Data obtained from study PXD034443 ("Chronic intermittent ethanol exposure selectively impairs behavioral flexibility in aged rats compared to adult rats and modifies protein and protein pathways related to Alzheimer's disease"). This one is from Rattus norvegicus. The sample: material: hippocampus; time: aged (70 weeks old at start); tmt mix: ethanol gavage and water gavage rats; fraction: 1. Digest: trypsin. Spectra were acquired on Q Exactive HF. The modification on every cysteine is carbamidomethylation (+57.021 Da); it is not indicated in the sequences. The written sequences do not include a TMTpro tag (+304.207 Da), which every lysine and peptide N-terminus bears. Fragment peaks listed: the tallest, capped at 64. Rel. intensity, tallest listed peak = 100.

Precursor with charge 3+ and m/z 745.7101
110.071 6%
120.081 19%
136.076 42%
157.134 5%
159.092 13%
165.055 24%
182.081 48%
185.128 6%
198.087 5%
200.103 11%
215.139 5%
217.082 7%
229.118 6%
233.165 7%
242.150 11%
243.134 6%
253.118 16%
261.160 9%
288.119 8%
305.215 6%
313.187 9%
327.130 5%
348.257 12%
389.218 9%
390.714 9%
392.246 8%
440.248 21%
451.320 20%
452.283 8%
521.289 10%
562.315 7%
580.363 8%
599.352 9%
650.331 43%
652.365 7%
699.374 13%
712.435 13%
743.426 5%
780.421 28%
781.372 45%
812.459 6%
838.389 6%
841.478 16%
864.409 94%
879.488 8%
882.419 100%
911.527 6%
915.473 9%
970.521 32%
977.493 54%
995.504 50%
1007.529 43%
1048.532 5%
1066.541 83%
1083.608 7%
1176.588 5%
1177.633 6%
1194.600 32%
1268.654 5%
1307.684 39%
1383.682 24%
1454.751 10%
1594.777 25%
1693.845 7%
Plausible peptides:
1) SEEMTLAQLFLQSEAAY (confidence 99%)
Calculated monoisotopic mass: 2234.1101 Da | Mass error: -0.7 ppm | Explained intensity: 65% | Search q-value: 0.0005 | Source protein: V-type proton ATPase 116 kDa subunit a 1 (Atp6v0a1, P25286) | Protein positions: 7-23 | Species: Rattus norvegicus | Specificity: one end was not made by the enzyme
Fragment ions:
110.071 6% ?
120.081 19% immonium F
136.076 42% immonium Y
157.134 5% int LA-CO
159.092 13% ?
165.055 24% ?
182.081 48% y1
185.128 6% int LA
198.087 5% ?
200.103 11% int AQ
215.139 5% int TL
217.082 7% int SE
229.118 6% ?
233.165 7% int LF-CO
242.150 11% int QL
243.134 6% ?
253.118 16% y2
261.160 9% int LF
288.119 8% int SEA
305.215 6% tag ion
313.187 9% int LAQ
327.130 5% ?
348.257 12% ?
389.218 9% int QLF
390.714 9% ?
392.246 8% b1
440.248 21% ?
451.320 20% ?
452.283 8% ?
521.289 10% b2
562.315 7% ?
580.363 8% ?
599.352 9% ?
650.331 43% b3
652.365 7% ?
699.374 13% ?
712.435 13% ?
743.426 5% ?
780.421 28% ?
781.372 45% b4
812.459 6% ?
838.389 6% ?
841.478 16% ?
864.409 94% b5-H2O
879.488 8% ?
882.419 100% b5
911.527 6% ?
915.473 9% ?
970.521 32% ?
977.493 54% b6-H2O
995.504 50% b6
1007.529 43% ?
1048.532 5% b7-H2O
1066.541 83% b7
1083.608 7% ?
1176.588 5% b8-H2O
1177.633 6% ?
1194.600 32% b8
1268.654 5% ?
1307.684 39% b9
1383.682 24% ?
1454.751 10% b10
1594.777 25% ?
1693.845 7% ?